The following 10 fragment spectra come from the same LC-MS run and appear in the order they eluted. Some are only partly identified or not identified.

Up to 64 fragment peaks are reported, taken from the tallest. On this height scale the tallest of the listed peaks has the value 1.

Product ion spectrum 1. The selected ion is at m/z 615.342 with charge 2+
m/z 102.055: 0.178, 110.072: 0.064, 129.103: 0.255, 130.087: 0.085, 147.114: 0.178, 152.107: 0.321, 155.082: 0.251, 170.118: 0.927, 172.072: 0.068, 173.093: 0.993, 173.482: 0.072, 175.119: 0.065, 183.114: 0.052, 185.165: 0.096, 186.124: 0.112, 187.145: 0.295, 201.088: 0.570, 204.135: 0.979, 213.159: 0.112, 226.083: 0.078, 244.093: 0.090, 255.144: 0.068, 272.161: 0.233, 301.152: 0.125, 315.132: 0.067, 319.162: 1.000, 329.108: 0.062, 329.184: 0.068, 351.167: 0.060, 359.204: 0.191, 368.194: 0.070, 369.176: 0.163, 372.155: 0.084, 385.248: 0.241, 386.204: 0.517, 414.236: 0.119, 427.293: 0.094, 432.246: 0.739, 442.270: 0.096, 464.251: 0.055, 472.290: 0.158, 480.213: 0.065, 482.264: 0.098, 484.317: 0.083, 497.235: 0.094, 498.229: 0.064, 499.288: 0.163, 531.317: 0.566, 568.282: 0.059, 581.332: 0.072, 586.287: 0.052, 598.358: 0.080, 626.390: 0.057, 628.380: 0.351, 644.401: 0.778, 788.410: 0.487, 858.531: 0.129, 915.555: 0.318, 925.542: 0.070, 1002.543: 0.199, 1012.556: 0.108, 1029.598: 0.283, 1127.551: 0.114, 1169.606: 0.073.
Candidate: LNK[+86.0368]C[+57.0215]GVISPR
Match probability: 40%
Other possibilities: none in contention
Neutral mass: 1228.669 Da
Ions assigned: y(1) = 175.12 | y(2)-NH3 = 255.14 | y(3) = 359.20 | b(3) = 442.27 | y(4) = 472.29 | y(6) = 628.38 | y(7) = 788.41 | y(8) = 1002.54

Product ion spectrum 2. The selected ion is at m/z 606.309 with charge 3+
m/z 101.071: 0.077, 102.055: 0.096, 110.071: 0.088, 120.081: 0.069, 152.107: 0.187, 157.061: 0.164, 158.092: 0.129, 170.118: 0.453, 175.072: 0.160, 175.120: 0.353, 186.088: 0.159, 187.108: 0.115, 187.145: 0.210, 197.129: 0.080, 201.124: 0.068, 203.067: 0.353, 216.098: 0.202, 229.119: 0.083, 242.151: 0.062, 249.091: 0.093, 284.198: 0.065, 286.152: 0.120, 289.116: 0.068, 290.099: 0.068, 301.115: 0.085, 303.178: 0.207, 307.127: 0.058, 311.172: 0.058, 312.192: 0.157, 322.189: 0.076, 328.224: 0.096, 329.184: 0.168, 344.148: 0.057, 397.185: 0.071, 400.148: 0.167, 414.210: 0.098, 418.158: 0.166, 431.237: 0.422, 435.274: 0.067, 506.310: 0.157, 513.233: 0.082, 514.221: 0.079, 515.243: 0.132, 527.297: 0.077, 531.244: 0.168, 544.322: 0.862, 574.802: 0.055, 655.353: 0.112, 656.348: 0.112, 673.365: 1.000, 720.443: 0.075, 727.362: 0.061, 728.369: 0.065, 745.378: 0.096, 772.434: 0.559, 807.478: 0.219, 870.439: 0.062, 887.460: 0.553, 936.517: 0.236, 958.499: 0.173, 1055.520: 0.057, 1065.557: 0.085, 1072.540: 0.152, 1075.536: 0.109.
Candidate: SDSQLK[+86.0368]NADVELQQR
Match probability: 90%
Other possibilities: none in contention
Formula: C74H125N23O30 | Calculated mass: 1815.8963 Da | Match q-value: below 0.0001 | Neutral mass: 1815.905 Da | Order taken from the database: S1-D2
Ions assigned: imm(Q) = 101.07 | imm(E) = 102.06 | y(1)-NH3 = 158.09 | a(2) = 175.07 | y(1) = 175.12 | internal-NA = 186.09 | internal-VE-CO = 201.12 | b(2) = 203.07 | internal-SQ = 216.10 | internal-VE = 229.12 | internal-QL = 242.15 | y(2)-NH3 = 286.15 | b(3) = 290.10 | internal-NAD = 301.12 | y(2) = 303.18 | internal-LK[+86.0368] = 328.22 | internal-K[+86.0368]N = 329.18 | internal-DVE = 344.15 | b(4)-H2O = 400.15 | y(3)-NH3 = 414.21 | b(4) = 418.16 | y(3) = 431.24 | b(5)-H2O = 513.23 | b(5)-NH3 = 514.22 | y(4)-NH3 = 527.30 | b(5) = 531.24 | y(4) = 544.32 | y(5)-H2O = 655.35 | y(5) = 673.37 | b(6)-H2O = 727.36 | b(6) = 745.38 | y(6) = 772.43 | y(7)-NH3 = 870.44 | y(7) = 887.46 | y(8) = 958.50 | y(9)-NH3 = 1055.52 | y(9) = 1072.54

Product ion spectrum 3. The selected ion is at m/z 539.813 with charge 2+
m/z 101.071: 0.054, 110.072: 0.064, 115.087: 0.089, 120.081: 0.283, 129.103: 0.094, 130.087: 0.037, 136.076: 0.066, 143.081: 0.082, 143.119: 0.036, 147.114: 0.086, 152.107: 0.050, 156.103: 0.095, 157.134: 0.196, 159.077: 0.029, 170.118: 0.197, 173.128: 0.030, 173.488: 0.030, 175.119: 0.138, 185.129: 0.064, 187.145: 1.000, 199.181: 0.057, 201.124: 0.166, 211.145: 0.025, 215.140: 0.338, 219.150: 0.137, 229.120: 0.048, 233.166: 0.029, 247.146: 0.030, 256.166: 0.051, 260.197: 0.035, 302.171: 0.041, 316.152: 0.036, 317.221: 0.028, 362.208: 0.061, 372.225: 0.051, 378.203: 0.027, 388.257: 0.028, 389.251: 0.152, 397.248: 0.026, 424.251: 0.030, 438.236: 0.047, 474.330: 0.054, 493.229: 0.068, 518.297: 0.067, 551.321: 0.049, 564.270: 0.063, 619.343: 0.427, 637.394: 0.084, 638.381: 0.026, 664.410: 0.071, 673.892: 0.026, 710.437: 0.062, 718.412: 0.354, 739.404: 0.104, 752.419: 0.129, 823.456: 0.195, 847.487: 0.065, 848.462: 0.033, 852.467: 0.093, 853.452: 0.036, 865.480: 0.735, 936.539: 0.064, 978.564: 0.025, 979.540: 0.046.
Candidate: AALADYK[+86.0368]LK
Match probability: 40%
Other possibilities: none in contention
Neutral mass: 1077.611 Da
Ions assigned: a(2) = 115.09 | y(1)-H2O = 129.10 | y(1)-NH3 = 130.09 | imm(Y) = 136.08 | b(2) = 143.08 | y(1) = 147.11 | b(3) = 256.17 | y(2) = 260.20 | y(3) = 474.33 | y(4) = 637.39 | y(5) = 752.42 | y(6) = 823.46 | y(7) = 936.54

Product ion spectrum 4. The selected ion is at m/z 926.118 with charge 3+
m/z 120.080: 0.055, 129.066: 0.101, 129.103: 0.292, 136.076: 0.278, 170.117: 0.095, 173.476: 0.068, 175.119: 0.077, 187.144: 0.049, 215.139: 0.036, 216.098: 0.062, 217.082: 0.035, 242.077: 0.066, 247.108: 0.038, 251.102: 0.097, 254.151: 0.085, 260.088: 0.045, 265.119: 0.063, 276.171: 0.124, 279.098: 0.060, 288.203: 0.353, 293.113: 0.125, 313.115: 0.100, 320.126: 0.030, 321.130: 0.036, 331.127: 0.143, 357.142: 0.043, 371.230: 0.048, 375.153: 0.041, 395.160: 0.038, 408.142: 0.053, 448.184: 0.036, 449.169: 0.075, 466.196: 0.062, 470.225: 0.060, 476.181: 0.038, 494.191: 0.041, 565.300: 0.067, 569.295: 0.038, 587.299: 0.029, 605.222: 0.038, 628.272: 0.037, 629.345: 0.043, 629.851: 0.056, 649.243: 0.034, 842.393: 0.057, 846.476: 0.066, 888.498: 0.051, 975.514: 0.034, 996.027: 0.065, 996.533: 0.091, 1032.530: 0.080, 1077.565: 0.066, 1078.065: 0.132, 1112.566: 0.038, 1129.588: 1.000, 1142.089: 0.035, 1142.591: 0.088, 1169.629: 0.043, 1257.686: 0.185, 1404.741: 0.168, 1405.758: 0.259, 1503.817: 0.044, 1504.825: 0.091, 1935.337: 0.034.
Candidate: AGSDYEYSEGTLVFKPGETQK[+86.0368]DLR
Match probability: 80%
Other possibilities: none in contention
Neutral mass: 2775.332 Da
Ions assigned: imm(F) = 120.08 | b(2) = 129.07 | imm(Y) = 136.08 | y(1) = 175.12 | internal-TL-CO = 187.14 | internal-TL = 215.14 | b(3) = 216.10 | internal-SE = 217.08 | internal-GSD-H2O = 242.08 | internal-YS = 251.10 | internal-GSD = 260.09 | internal-YE-CO = 265.12 | internal-FK = 276.17 | internal-DY = 279.10 | y(2) = 288.20 | internal-YE = 293.11 | b(4)-H2O = 313.12 | b(4) = 331.13 | internal-GTLV = 371.23 | internal-SEGT = 375.15 | internal-DYE = 408.14 | a(5) = 466.20 | b(5)-H2O = 476.18 | b(5) = 494.19 | y(9) 2+ = 565.30 | b(6)-H2O = 605.22 | y(10) 2+ = 629.35 | y(10) 2+ iso1 = 629.85 | y(6) = 846.48 | y(7) = 975.51 | y(17) 2+ = 996.03 | y(17) 2+ iso1 = 996.53 | y(8) = 1032.53 | y(18) 2+ = 1077.57 | y(18) 2+ iso1 = 1078.07 | y(9)-NH3 = 1112.57 | y(9) = 1129.59 | y(19) 2+ = 1142.09 | y(19) 2+ iso1 = 1142.59 | y(10) = 1257.69 | y(11) = 1404.74 | y(12) = 1503.82

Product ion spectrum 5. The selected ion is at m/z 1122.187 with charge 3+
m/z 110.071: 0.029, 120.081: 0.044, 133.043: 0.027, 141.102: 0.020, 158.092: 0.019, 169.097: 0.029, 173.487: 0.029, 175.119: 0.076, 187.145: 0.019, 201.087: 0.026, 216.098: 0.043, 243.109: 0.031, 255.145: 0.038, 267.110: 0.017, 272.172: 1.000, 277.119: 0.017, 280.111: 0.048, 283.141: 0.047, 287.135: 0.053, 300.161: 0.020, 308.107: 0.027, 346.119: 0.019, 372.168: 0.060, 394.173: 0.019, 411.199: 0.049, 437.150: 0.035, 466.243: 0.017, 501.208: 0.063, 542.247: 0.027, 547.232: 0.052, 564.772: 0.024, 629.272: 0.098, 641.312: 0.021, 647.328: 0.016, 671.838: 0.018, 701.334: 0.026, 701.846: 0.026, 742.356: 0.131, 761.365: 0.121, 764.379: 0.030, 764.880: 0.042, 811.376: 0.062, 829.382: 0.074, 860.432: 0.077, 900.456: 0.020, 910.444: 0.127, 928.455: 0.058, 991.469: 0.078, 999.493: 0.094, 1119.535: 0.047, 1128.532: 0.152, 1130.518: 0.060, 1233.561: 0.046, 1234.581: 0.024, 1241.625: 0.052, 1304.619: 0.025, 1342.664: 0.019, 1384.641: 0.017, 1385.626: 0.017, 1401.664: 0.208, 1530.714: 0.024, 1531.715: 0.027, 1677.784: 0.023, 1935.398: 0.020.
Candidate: AYHEQLSVAEITNAC[+57.0215]FEPANQMVK[+86.0368]C[+57.0215]DPR
Match probability: 90%
Other possibilities: none in contention
Formula: C143H222N40O48S3 | Calculated mass: 3363.5322 Da | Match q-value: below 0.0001 | Neutral mass: 3363.539 Da | Order taken from the database: A1-H3, N13-A14, C25-D26
Ions assigned: imm(H) = 110.07 | imm(F) = 120.08 | imm(C(cam)) = 133.04 | internal-PA-CO = 141.10 | y(1)-NH3 = 158.09 | internal-PA = 169.10 | y(1) = 175.12 | internal-AE = 201.09 | internal-TN = 216.10 | internal-NQ = 243.11 | y(2)-NH3 = 255.15 | internal-HE = 267.11 | y(2) = 272.17 | internal-FE = 277.12 | internal-C[+57.0215]F-CO = 280.11 | internal-PAN = 283.14 | internal-TNA = 287.14 | internal-C[+57.0215]F = 308.11 | internal-NAC[+57.0215] = 346.12 | b(3) = 372.17 | internal-PANQ = 411.20 | internal-C[+57.0215]FE = 437.15 | b(4) = 501.21 | y(4) = 547.23 | b(10) 2+ = 564.77 | b(5) = 629.27 | internal-PANQMV = 641.31 | b(12) 2+ = 671.84 | y(11) 2+ = 701.33 | b(6) = 742.36 | y(5) = 761.37 | b(14) 2+ = 764.38 | b(14) 2+ iso1 = 764.88 | b(7)-H2O = 811.38 | b(7) = 829.38 | y(6) = 860.43 | a(8) = 900.46 | b(8)-H2O = 910.44 | b(8) = 928.46 | y(7) = 991.47 | b(9) = 999.49 | y(8) = 1119.54 | b(10) = 1128.53 | y(9) = 1233.56 | b(11) = 1241.63 | y(10) = 1304.62 | b(12) = 1342.66 | y(11)-NH3 = 1384.64 | y(11) = 1401.66 | y(12) = 1530.71 | y(12) iso1 = 1531.72 | y(13) = 1677.78

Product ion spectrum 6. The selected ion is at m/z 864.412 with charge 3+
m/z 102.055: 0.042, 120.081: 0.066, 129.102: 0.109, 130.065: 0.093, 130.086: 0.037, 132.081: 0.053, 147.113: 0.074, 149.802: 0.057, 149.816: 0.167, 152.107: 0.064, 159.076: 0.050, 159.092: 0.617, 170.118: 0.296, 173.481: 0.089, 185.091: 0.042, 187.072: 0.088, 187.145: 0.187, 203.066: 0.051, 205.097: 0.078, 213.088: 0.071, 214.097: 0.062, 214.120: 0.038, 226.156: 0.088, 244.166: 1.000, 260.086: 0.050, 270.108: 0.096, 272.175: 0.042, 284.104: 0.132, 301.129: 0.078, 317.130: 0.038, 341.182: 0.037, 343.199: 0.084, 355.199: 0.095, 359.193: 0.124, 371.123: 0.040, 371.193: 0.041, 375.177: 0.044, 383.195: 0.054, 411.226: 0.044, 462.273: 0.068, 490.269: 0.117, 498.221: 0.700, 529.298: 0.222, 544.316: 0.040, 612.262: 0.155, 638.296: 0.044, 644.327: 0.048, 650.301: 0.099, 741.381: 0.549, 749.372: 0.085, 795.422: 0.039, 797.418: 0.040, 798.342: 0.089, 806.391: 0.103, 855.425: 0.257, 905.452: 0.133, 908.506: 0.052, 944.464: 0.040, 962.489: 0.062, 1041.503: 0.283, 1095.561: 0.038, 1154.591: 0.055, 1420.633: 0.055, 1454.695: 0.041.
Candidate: FGAK[+86.0368]C[+57.0215]VGVGESDGSIWNPDGIDPK
Match probability: 90%
Other possibilities: none in contention
Formula: C113H171N29O39S | Calculated mass: 2590.2010 Da | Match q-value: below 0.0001 | Neutral mass: 2590.214 Da | Order taken from the database: F1-G2, A3-K4, E10-S14, G20-I21
Ions assigned: imm(E) = 102.06 | imm(F) = 120.08 | y(1)-H2O = 129.10 | y(1)-NH3 = 130.09 | y(1) = 147.11 | internal-GE-CO = 159.08 | imm(W) = 159.09 | internal-PD-CO = 185.09 | internal-GE = 187.07 | internal-SD = 203.07 | b(2) = 205.10 | internal-PD = 213.09 | internal-GVG = 214.12 | y(2)-H2O = 226.16 | y(2) = 244.17 | internal-SDG = 260.09 | internal-PDG = 270.11 | internal-WN = 301.13 | internal-C[+57.0215]VG = 317.13 | y(3)-H2O = 341.18 | internal-GAK[+86.0368] = 343.20 | y(3) = 359.19 | y(7) 2+ = 371.19 | internal-PDGI = 383.20 | a(4) = 462.27 | b(4) = 490.27 | internal-PDGID = 498.22 | y(5) = 529.30 | b(12)-H2O 2+ = 638.30 | y(6) = 644.33 | b(5) = 650.30 | y(7) = 741.38 | b(6) = 749.37 | b(7) = 806.39 | y(8) = 855.43 | b(8) = 905.45 | b(9)-H2O = 944.46 | b(9) = 962.49 | y(9) = 1041.50 | y(10) = 1154.59 | b(14)-NH3 = 1420.63

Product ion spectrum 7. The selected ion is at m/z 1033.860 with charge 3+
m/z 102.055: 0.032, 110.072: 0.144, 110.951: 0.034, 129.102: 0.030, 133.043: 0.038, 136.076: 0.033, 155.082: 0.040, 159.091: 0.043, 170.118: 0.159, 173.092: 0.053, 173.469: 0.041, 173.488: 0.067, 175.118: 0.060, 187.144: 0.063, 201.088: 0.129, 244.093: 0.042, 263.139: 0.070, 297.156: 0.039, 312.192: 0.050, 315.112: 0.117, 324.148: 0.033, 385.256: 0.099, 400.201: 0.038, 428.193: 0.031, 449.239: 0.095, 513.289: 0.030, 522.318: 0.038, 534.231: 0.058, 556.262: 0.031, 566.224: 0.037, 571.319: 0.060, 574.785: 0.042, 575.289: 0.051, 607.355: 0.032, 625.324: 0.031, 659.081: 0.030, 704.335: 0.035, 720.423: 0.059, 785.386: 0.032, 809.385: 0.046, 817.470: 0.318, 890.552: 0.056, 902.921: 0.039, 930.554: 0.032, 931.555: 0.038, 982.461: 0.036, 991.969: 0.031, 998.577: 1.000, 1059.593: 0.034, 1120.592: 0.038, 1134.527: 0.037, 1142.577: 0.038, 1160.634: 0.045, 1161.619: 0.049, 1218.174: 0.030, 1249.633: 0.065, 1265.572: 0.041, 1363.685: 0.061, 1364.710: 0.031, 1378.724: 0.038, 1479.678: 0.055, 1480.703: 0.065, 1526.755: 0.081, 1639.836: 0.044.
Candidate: EAAENSLVAYK[+86.0368]AASDIAM[+15.9949]TELPPTHPIR picked at isotope +2
Match probability: 40%
Other possibilities: none in contention
Neutral mass: 3098.558 Da (M+2 peak)
Ions assigned: a(1) = 102.06 | imm(H) = 110.07 | imm(Y) = 136.08 | a(2) = 173.09 | y(1) = 175.12 | b(2) = 201.09 | y(3) = 385.26 | internal-AYK[+86.0368] = 449.24 | y(4) = 522.32 | y(6) = 720.42 | y(7) = 817.47 | y(8) = 930.55 | y(8) iso1 = 931.56 | y(9) = 1059.59 | y(20) 2+ = 1142.58 | y(10) = 1160.63 | y(12) = 1378.72

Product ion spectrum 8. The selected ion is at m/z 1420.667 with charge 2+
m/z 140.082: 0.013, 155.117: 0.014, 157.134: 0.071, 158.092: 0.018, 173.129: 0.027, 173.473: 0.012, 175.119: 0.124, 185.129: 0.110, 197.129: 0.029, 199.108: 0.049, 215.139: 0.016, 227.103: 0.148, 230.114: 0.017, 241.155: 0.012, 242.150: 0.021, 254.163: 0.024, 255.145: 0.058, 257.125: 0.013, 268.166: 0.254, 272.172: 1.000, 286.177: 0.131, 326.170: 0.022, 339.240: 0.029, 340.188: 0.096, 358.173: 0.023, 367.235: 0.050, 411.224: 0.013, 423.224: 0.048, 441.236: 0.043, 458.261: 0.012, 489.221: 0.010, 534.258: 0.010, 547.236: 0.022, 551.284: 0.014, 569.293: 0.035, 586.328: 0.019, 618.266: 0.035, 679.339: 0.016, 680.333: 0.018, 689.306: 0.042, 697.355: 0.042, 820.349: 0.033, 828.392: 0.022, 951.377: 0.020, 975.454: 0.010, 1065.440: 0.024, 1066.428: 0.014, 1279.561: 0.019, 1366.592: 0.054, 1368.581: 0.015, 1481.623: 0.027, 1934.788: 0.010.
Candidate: ALTVPELTQQMFDSK[+86.0368]NMMAAC[+57.0215]DPR
Match probability: 90%
Other possibilities: none in contention
Formula: C119H194N32O40S4 | Calculated mass: 2839.3013 Da | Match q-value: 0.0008 | Neutral mass: 2839.319 Da | Order taken from the database: A1-L2, V4-F12, C21-D22
Ions assigned: a(2) = 157.13 | y(1)-NH3 = 158.09 | y(1) = 175.12 | b(2) = 185.13 | internal-VP = 197.13 | internal-PE-CO = 199.11 | internal-LT = 215.14 | internal-PE = 227.10 | internal-TQ = 230.11 | y(2)-H2O = 254.16 | y(2)-NH3 = 255.15 | internal-QQ = 257.13 | b(3)-H2O = 268.17 | y(2) = 272.17 | b(3) = 286.18 | internal-VPE = 326.17 | internal-PEL = 340.19 | internal-TQQ = 358.17 | b(4)-H2O = 367.24 | internal-PELT = 441.24 | y(4) = 547.24 | internal-PELTQ = 569.29 | y(5) = 618.27 | y(6) = 689.31 | internal-PELTQQ = 697.36 | y(7) = 820.35 | y(8) = 951.38 | y(9) = 1065.44 | y(10) = 1279.56 | y(11) = 1366.59 | y(12) = 1481.62

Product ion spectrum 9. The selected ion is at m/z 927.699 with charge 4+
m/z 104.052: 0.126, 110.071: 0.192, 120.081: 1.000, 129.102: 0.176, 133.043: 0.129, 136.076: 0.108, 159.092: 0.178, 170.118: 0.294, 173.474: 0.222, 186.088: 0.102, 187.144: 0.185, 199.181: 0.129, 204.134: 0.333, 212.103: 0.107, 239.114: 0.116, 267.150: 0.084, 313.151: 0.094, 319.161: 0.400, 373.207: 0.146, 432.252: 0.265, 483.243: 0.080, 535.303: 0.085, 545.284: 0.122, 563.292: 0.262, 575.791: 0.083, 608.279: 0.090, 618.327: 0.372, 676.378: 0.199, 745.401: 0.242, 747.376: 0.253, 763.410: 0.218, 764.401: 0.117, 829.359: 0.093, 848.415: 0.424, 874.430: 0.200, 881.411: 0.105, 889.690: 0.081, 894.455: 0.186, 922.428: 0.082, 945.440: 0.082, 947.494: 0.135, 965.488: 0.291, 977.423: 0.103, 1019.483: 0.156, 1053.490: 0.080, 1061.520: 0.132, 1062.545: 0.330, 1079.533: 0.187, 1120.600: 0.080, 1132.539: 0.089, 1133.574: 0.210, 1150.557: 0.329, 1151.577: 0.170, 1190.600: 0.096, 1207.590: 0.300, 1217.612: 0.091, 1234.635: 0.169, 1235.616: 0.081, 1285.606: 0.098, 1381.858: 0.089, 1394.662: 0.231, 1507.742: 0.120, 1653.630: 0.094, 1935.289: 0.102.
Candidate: HTGPGILSMANAGPNTNGSQFFIC[+57.0215]TAK[+86.0368]TEWLDGK picked at isotope +1
Match probability: 75%
Other possibilities: HTGPGILSMANAGPNTN[+0.9840]GSQFFIC[+57.0215]TAK[+86.0368]TEWLDGK, 10%
Deamidation and a 13C precursor both add about 1 Da.
Neutral mass: 3706.767 Da (M+1 peak)
Ions assigned (top candidate): imm(M) = 104.05 | imm(H) = 110.07 | imm(F) = 120.08 | y(1)-H2O = 129.10 | imm(C(cam)) = 133.04 | imm(W) = 159.09 | internal-AN = 186.09 | y(2) = 204.13 | internal-PN = 212.10 | b(2) = 239.11 | internal-PNT = 313.15 | y(3) = 319.16 | b(8)-H2O 2+ = 373.21 | y(4) = 432.25 | b(10) 2+ = 483.24 | a(6) = 535.30 | b(6)-H2O = 545.28 | b(6) = 563.29 | b(12) 2+ = 575.79 | y(5) = 618.33 | b(7) = 676.38 | b(8)-H2O = 745.40 | y(6) = 747.38 | b(8) = 763.41 | y(7) = 848.42 | b(9) = 894.46 | b(10) = 965.49 | b(11)-H2O = 1061.52 | y(8) = 1062.55 | b(11) = 1079.53 | y(9) = 1133.57 | b(12) = 1150.56 | b(13) = 1207.59 | y(10)-NH3 = 1217.61 | y(10) = 1234.64 | y(11) = 1394.66 | y(12) = 1507.74

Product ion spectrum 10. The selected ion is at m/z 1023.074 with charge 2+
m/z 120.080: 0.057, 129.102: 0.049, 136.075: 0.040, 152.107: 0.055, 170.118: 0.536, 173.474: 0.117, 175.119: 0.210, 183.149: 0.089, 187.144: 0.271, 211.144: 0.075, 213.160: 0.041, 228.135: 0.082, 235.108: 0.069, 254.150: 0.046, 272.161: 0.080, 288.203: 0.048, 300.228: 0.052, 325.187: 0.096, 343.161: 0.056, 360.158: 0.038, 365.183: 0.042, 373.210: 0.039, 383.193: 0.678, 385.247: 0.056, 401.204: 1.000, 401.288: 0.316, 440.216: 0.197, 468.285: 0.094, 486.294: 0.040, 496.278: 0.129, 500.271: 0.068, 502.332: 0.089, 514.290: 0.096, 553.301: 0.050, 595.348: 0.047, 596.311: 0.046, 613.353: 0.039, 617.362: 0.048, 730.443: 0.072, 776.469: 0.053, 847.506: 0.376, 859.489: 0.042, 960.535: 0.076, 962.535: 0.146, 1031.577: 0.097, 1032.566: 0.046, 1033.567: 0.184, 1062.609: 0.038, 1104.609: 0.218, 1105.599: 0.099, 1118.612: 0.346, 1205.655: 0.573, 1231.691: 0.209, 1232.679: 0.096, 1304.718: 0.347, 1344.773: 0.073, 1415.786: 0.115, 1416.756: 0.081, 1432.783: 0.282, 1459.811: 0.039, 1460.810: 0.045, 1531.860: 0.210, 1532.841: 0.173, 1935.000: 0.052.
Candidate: EGK[+86.0368]IVQVTAADAFLDLIR
Match probability: 85%
Other possibilities: none in contention
Formula: C92H153N23O29 | Calculated mass: 2044.1205 Da | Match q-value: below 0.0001 | Neutral mass: 2044.133 Da | Order taken from the database: E1-K3, L14-D15
Ions assigned: imm(F) = 120.08 | y(1) = 175.12 | internal-IV = 213.16 | internal-VQ = 228.14 | internal-GK[+86.0368] = 272.16 | y(2) = 288.20 | a(3) = 373.21 | b(3)-H2O = 383.19 | internal-GK[+86.0368]I = 385.25 | b(3) = 401.20 | y(3) = 401.29 | a(4) = 486.29 | b(4)-H2O = 496.28 | b(4) = 514.29 | b(5)-H2O = 595.35 | b(5) = 613.35 | y(6) = 776.47 | y(7) = 847.51 | y(8) = 962.54 | y(9) = 1033.57 | y(10) = 1104.61 | y(11) = 1205.66 | y(12) = 1304.72 | b(13) = 1416.76 | y(13) = 1432.78 | y(14) = 1531.86

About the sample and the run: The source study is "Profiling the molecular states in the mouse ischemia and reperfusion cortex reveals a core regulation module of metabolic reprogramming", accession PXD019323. This one is from Mus musculus. Enzymatic digestion was performed using trypsin. The spectra come from Q Exactive Plus, and fragmentation was by HCD.